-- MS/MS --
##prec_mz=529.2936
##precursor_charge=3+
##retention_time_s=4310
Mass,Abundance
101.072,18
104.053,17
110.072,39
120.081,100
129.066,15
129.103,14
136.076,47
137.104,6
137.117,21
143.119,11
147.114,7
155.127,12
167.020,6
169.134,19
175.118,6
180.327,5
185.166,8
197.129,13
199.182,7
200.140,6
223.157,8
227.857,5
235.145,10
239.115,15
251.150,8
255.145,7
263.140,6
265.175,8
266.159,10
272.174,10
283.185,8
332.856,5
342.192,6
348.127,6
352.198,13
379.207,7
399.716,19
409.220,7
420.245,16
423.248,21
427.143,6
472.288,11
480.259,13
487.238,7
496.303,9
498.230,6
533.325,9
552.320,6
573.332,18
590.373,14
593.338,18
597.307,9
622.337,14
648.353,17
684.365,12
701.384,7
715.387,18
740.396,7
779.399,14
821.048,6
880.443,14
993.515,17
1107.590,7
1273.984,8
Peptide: AGLTHLITMDLHQK(+8)
Probability: 80%
Lower-ranked matches: AGLTHIITMDLHQK(+8) - 20%
The I/L forms fit the peaks equally well.
Measured neutral mass: 1584.859 Da
Interpreted peaks under the best match:
155.127: y1
283.185: y2
420.245: y3
533.325: y4
648.353: y5
779.399: y6
880.443: y7
993.515: y8
622.337: y10++
129.066: b2
480.259: b5
593.338: b6
137.117: y1-H2O
265.175: y2-H2O
266.159: y2-NH3
101.072: a2
352.198: int LTH
379.207: int LHQ
409.220: int GLTH
104.053: immonium M
110.072: immonium H

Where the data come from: This one is from Homo sapiens. Sample conditions: strain: SNU-1; material: cells; health: stomach cancer; fraction: fraction 7. The proteins underwent trypsin digestion. The instrument in this experiment was Q Exactive; ions were fragmented by HCD.